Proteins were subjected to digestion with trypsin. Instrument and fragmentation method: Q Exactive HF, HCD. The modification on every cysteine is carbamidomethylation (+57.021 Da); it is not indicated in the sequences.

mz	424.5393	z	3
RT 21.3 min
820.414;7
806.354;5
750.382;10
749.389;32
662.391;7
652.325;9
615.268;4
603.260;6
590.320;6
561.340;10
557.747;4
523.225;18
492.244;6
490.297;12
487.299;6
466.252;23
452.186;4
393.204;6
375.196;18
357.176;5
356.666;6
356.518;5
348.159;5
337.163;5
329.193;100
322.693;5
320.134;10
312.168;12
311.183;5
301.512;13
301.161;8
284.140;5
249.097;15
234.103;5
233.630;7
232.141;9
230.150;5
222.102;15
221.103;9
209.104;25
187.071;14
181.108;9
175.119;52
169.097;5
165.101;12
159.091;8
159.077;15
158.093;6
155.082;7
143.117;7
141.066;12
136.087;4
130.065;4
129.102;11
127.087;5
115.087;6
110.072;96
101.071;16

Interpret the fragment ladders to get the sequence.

Since the precursor at m/z 424.5393 has charge 3+, its neutral mass is 1270.596 Da.

y ions read from the C-terminal end; the starting point is water plus a proton (19.018):
y1 175.119: +156.101 = R
y2 232.141: +57.022 = G
y3 329.193: +97.052 = P
y4 466.252: +137.059 = H
y5 652.325: +186.073 = W
y6 749.389: +97.064 = P
y7 820.414: +71.025 = A
Mass difference, last y ion to MH+: 451.19 = a stretch of undetermined residues

Reading from the N-terminal end, the b series starts at a proton (1.007):
b ion 187.071: +186.064 = tentatively W, or A + D, or E + G, order unknown
b ion 452.186: +265.115 = tentatively H + Q, order unknown
b ion 523.225: +71.039 = A
b ion 806.354: +283.129 = tentatively P + W, order unknown

The steps fix [186.064][265.115]APWHPGR, where a mass stands for residues that they leave open.

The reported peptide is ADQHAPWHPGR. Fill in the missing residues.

186.064 = AD (calculated 186.064)
265.115 = QH (calculated 265.117)
Total: 1270.596 Da calculated, 1270.596 Da from the precursor.

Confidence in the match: 99%
Fragment assignments: y1 (175.119) | y2 (232.141) | y3 (329.193) | y3^2 (165.101) | y4 (466.252) | y4^2 (233.630) | y5 (652.325) | y6 (749.389) | y6^2 (375.196) | y7 (820.414) | b2 (187.071) | b4 (452.186) | b5 (523.225) | b7 (806.354) | y1-17 (158.093) | y3-18 (311.183) | y3-17 (312.168) | b6-17 (603.260) | a2 (159.077) | internal-PG-28 (127.087) | internal-PG (155.082) | internal-AP (169.097) | internal-HA-28 (181.108) | internal-HA (209.104) | internal-PW (284.140) | internal-QHA (337.163) | Q immonium (101.071) | H immonium (110.072) | W immonium (159.091)